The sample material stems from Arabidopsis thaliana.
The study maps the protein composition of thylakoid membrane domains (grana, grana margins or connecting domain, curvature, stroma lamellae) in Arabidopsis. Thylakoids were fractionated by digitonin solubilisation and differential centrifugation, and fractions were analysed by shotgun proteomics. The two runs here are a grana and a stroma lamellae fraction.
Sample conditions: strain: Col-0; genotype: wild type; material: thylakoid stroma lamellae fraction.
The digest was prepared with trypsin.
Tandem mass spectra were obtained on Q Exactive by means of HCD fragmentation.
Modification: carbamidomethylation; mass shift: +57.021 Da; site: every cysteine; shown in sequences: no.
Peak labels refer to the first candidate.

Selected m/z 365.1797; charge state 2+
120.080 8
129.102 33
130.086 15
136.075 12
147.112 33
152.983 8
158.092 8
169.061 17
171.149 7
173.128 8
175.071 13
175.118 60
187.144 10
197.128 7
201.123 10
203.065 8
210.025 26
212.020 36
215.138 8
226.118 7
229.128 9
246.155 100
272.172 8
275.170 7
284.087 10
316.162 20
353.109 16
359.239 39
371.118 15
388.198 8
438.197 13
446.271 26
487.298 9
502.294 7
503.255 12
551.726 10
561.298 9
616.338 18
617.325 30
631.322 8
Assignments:
158.092: y1-NH3
169.061: b2
173.128: internal-SL-CO
175.071: internal-DS-CO
175.118: y1
201.123: internal-SL
203.065: internal-DS
229.128: y2-NH3
246.155: y2
284.087: b3
353.109: b4-H2O
359.239: y3
371.118: b4
446.271: y4
561.298: y5
Interpretation: [-17.0265]-QGDSLAR
Match probability: 0.99
Formula: C29H48N10O12 | Calculated monoisotopic mass: 728.3453 Da | Precursor error: -0.6 ppm | Bonds covered: 5 of 6 | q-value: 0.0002 | Organism: Arabidopsis thaliana | Observed mass: 728.345 Da | Order taken from the database: Q1-G2